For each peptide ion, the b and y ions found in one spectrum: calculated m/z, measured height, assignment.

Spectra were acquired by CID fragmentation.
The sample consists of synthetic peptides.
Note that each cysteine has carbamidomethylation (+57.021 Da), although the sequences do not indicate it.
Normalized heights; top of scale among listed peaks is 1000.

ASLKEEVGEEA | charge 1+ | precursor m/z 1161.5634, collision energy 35
(400.255, 21) "b4", (405.162, 3) "y4",
(504.230, 21) "y5", (529.298, 128) "b5",
(633.273, 9) "y6", (658.341, 239) "b6",
(757.409, 612) "b7", (762.315, 45) "y7",
(814.430, 149) "b8", (890.410, 133) "y8",
(943.473, 673) "b9", (1003.494, 94) "y9",
(1072.516, 1000) "b10", (1090.526, 58) "y10"

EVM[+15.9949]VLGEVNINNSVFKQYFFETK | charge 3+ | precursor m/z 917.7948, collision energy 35
(336.174, 1) "y5^2", (376.154, 22) "b3",
(377.203, 4) "y3", (475.222, 25) "b4",
(481.735, 1) "y7^2", (524.271, 12) "y4",
(545.782, 6) "y8^2", (588.306, 47) "b5",
(619.316, 10) "y9^2", (645.328, 17) "b6",
(668.850, 8) "y10^2", (671.340, 8) "y5",
(712.366, 22) "y11^2", (769.388, 20) "y12^2",
(774.370, 24) "b7", (826.409, 60) "y13^2",
(834.403, 20) "y6", (873.439, 34) "b8",
(882.951, 27) "y14^2", (895.461, 3) "b16^2",
(939.973, 162) "y15^2", (959.491, 2) "b17^2",
(962.462, 6) "y7", (987.482, 5) "b9",
(1041.022, 8) "b18^2", (1082.539, 1000) "y18^2",
(1090.557, 5) "y8", (1100.566, 6) "b10",
(1114.556, 4) "b19^2", (1188.091, 3) "b20^2",
(1214.609, 1) "b11", (1237.625, 4) "y9",
(1252.612, 10) "b21^2", (1262.133, 36) "y21^2",
(1311.667, 5) "y22^2", (1328.651, 4) "b12",
(1336.694, 2) "y10", (1415.683, 1) "b13",
(1514.752, 1) "b14", (1537.769, 2) "y12",
(1651.812, 2) "y13", (1878.938, 1) "y15"

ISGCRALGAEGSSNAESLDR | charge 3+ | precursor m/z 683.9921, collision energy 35
(201.123, 33) "b2", (202.119, 17) "y3^2",
(258.145, 38) "b3", (290.146, 131) "y2",
(310.156, 48) "y5^2", (323.160, 22) "b6^2",
(345.674, 41) "y6^2", (379.703, 35) "b7^2",
(403.230, 188) "y3", (408.213, 71) "b8^2",
(443.732, 143) "b9^2", (446.212, 127) "y8^2",
(490.262, 763) "y4", (508.253, 676) "b10^2",
(518.239, 222) "y10^2", (536.764, 401) "b11^2",
(574.277, 184) "b5", (580.280, 342) "b12^2",
(582.760, 248) "y11^2", (618.279, 259) "y12^2",
(619.305, 1000) "y5", (623.796, 392) "b13^2",
(645.314, 406) "b6", (646.789, 289) "y13^2",
(690.342, 391) "y6", (703.331, 108) "y14^2",
(716.336, 706) "b15^2", (738.850, 83) "y15^2",
(758.398, 427) "b7", (780.857, 467) "b16^2",
(804.385, 940) "y7", (815.419, 313) "b8",
(816.900, 143) "y16^2", (824.373, 115) "b17^2",
(880.915, 162) "b18^2", (886.456, 360) "b9",
(891.417, 566) "y8", (896.916, 18) "y17^2",
(925.427, 513) "y18^2", (938.429, 243) "b19^2",
(968.943, 279) "y19^2", (978.449, 252) "y9",
(1015.499, 354) "b10", (1035.470, 520) "y10",
(1072.520, 129) "b11", (1159.552, 102) "b12",
(1164.513, 120) "y11", (1235.550, 9) "y12",
(1246.584, 46) "b13", (1292.571, 25) "y13",
(1360.627, 2) "b14", (1431.665, 4) "b15"

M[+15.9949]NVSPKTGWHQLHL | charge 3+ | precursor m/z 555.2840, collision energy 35
(262.086, 135) "b2", (269.161, 62) "y2",
(324.185, 42) "y5^2", (337.171, 18) "b6^2",
(361.154, 215) "b3", (382.245, 28) "y3",
(387.694, 10) "b7^2", (416.205, 13) "b8^2",
(417.224, 28) "y6^2", (445.735, 17) "y7^2",
(448.186, 33) "b4", (496.259, 151) "y8^2",
(509.245, 103) "b9^2", (510.303, 150) "y4",
(545.239, 9) "b5", (560.307, 49) "y9^2",
(577.774, 35) "b10^2", (608.833, 236) "y10^2",
(641.803, 52) "b11^2", (647.362, 67) "y5",
(652.349, 1000) "y11^2", (673.334, 9) "b6",
(701.883, 450) "y12^2", (758.905, 299) "y13^2",
(766.875, 186) "b13^2", (774.381, 33) "b7",
(831.403, 10) "b8", (833.442, 17) "y6",
(890.463, 28) "y7", (991.511, 30) "y8",
(1017.482, 11) "b9", (1119.606, 3) "y9",
(1154.541, 1) "b10", (1216.659, 1) "y10",
(1395.684, 1) "b12"